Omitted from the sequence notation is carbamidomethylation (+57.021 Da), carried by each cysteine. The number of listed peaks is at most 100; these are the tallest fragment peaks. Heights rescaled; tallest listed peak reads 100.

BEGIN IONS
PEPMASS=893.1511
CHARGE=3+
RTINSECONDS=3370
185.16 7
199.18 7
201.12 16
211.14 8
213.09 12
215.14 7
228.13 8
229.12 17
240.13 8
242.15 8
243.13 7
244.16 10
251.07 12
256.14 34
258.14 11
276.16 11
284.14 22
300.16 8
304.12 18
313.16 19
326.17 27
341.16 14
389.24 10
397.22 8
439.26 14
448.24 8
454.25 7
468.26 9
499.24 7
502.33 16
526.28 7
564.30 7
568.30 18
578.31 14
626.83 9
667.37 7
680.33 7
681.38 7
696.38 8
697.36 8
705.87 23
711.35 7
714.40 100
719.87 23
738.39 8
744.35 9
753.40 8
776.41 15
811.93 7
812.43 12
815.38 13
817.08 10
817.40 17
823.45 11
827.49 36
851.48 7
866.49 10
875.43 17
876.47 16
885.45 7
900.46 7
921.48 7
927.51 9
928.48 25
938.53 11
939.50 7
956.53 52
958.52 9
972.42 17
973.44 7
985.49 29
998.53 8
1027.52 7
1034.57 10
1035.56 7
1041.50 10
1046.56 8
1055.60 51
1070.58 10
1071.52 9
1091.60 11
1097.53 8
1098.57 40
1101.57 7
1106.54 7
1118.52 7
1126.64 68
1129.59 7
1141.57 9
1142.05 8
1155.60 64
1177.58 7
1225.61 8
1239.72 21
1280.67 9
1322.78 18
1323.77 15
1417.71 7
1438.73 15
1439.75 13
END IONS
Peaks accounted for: 276.16 -> y2 +EK, 389.24 -> y3 +I, 502.33 -> y4 +L, 714.40 -> y6 +PD, 827.49 -> y7 +I, 956.53 -> y8 +E, 1055.60 -> y9 +V, 1126.64 -> y10 +A, 1239.72 -> y11 +L, 526.28 -> b5, 744.35 -> b7 +AM[+15.9949], 815.38 -> b8 +A, 928.48 -> b9 +L, 985.49 -> b10 +G, 1098.57 -> b11 +L, 1155.60 -> b12 +G, 578.31 -> b12++, 626.83 -> b13++ +P, 1438.73 -> b14 +W, 719.87 -> b14++, 776.41 -> b15++ +L, 811.93 -> b16++ +A, 258.14 -> y2-H2O, 939.50 -> y8-NH3, 866.49 -> y16-H2O++, 1091.60 -> b12-CH4SO, 1070.58 -> a11, 201.12 -> int(VE-CO), 211.14 -> int(IP), 213.09 -> int(PD), 215.14 -> int(EI-CO), 228.13 -> int(GLG), 229.12 -> int(VE), 242.15 -> int(GIA), 243.13 -> int(EI), 256.14 -> int(PW-CO), 284.14 -> int(PW), 300.16 -> int(AVE), 326.17 -> int(IPD), 341.16 -> int(GPW), 397.22 -> int(PWL), 439.26 -> int(VEIP), 568.30 -> int(PDLIE), 812.43 -> b16++ M+1
Likeliest peptide: FGIAHAM[+15.9949]ALGLGPWLAVEIPDLIEK (near certain, 99%)
Elemental formula: C126H197N29O33S; Monoisotopic mass: 2676.4349 Da; Bonds covered: 17 of 24; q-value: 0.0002; From protein: Ubiquitin-fold modifier-conjugating enzyme 1 (pdam_00020022, A0A3M6T8T7); Residues: 132-156; Precursor neutral mass: 2676.431 Da

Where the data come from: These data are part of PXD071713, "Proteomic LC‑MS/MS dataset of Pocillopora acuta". The origin of the sample is Pocillopora acuta. Sample conditions: material: whole larvae (pool of 10); time: stage 4 settler. The proteins had been digested by trypsin. Mass spectrometer: Q Exactive HF. Fragmentation method: HCD.